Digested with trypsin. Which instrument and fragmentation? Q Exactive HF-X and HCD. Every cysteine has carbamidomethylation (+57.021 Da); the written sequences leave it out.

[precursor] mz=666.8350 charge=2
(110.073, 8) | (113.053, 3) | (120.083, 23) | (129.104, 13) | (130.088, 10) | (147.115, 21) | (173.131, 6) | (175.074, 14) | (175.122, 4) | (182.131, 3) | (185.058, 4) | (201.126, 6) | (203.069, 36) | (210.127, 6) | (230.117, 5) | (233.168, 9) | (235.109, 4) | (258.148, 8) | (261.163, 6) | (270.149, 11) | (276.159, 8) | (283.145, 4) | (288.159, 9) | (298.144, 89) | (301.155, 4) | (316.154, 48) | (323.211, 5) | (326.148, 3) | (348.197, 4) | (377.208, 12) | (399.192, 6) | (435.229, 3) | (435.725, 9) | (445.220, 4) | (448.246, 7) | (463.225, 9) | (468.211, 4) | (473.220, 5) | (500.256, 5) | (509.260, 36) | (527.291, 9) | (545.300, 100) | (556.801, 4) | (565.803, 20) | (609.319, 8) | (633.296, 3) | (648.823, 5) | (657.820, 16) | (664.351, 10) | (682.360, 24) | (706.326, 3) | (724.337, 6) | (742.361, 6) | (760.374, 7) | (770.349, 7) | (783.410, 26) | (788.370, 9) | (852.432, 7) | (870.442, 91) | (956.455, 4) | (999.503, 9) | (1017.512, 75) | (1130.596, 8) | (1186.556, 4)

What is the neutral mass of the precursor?
It comes to 1331.655 Da, via (m/z − 1.00728) × 2.

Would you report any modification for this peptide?
None to report.

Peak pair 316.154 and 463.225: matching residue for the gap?
Gap: 147.071 | Match: phenylalanine (F) | Residue mass: 147.068

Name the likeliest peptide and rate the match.
DSLFSTHPATEK
How sure: 99%
Next best: nothing close

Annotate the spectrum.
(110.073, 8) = imm H | (113.053, 3) = n/a | (120.083, 23) = imm F | (129.104, 13) = y1-H2O+ | (130.088, 10) = y1-NH3+ | (147.115, 21) = y1+ | (173.131, 6) = int SL-CO | (175.074, 14) = a2+ | (175.122, 4) = n/a | (182.131, 3) = n/a | (185.058, 4) = b2-H2O+ | (201.126, 6) = int SL | (203.069, 36) = b2+ | (210.127, 6) = n/a | (230.117, 5) = n/a | (233.168, 9) = int LF-CO | (235.109, 4) = int FS | (258.148, 8) = y2-H2O+ | (261.163, 6) = int LF | (270.149, 11) = int PAT | (276.159, 8) = y2+ | (283.145, 4) = n/a | (288.159, 9) = a3+ | (298.144, 89) = b3-H2O+ | (301.155, 4) = n/a | (316.154, 48) = b3+ | (323.211, 5) = n/a | (326.148, 3) = int STH | (348.197, 4) = int SLF | (377.208, 12) = y3+ | (399.192, 6) = int PATE | (435.229, 3) = a4+ | (435.725, 9) = y8++ | (445.220, 4) = n/a | (448.246, 7) = y4+ | (463.225, 9) = b4+ | (468.211, 4) = n/a | (473.220, 5) = int FSTH | (500.256, 5) = y9-H2O++ | (509.260, 36) = y9++ | (527.291, 9) = y5-H2O+ | (545.300, 100) = y5+ | (556.801, 4) = y10-H2O++ | (565.803, 20) = y10++ | (609.319, 8) = y11++ | (633.296, 3) = b6-H2O+ | (648.823, 5) = n/a | (657.820, 16) = n/a | (664.351, 10) = y6-H2O+ | (682.360, 24) = y6+ | (706.326, 3) = n/a | (724.337, 6) = n/a | (742.361, 6) = n/a | (760.374, 7) = a7+ | (770.349, 7) = b7-H2O+ | (783.410, 26) = y7+ | (788.370, 9) = b7+ | (852.432, 7) = y8-H2O+ | (870.442, 91) = y8+ | (956.455, 4) = b9+ | (999.503, 9) = y9-H2O+ | (1017.512, 75) = y9+ | (1130.596, 8) = y10+ | (1186.556, 4) = b11+